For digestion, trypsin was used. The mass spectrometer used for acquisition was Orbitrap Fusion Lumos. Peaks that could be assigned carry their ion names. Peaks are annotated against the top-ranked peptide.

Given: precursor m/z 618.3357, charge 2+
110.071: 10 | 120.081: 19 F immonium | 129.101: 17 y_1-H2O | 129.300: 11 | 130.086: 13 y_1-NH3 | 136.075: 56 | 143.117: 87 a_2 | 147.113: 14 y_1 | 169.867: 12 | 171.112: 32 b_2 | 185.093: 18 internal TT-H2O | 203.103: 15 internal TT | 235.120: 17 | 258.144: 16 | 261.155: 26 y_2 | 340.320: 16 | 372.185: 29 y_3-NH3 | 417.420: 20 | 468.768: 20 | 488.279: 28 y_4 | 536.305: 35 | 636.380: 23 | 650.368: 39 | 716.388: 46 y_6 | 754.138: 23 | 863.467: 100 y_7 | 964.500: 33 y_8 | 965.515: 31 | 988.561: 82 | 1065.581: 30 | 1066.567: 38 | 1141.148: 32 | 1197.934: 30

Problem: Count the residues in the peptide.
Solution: Number of residues: 11.

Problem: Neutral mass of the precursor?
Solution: With 1.00728 as the proton mass, (m/z − 1.00728) × 2 = 1234.657 Da.

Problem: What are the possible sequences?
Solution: GITTFDLVQNK
Reliability: 0.99

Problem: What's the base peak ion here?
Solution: The peak at m/z 863.467 comes from y_7, that is, the last 7 residues (FDLVQNK), charge 1+.

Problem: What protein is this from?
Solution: Putative dipeptidase SAV1751 (SAV1751, Q7A2R1), residues 184 to 194.

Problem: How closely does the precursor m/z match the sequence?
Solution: m/z (calc) = 618.3352; error = +0.9 ppm.

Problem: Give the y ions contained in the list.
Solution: y1, y2, y4, y6, y7 and y8.